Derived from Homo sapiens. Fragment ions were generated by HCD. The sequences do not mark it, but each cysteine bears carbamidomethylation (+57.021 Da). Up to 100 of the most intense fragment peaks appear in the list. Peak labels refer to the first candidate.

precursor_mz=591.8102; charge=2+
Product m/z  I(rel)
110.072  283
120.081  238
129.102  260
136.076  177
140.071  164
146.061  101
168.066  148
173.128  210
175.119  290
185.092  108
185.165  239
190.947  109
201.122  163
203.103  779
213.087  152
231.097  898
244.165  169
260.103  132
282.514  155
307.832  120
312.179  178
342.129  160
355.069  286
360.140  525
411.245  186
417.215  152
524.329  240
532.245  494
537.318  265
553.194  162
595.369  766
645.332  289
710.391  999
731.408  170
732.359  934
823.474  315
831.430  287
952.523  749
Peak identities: imm(H) at 110.072, y1 at 175.119, a2 at 203.103, b2-H2O at 213.087, b2 at 231.097, y2 at 312.179, b3-H2O at 342.129, b3 at 360.140, y3 at 411.245, y4 at 524.329, y5 at 595.369, y6 at 710.391, y7 at 823.474, y8 at 952.523
Matches:
  TEEIDALVHR (99%)
Mods: none | Molecular formula: C50H83N15O18 | Monoisotopic mass: 1181.6041 Da | Error: +1.5 ppm | Share of listed intensity explained: 54% | Organism: Homo sapiens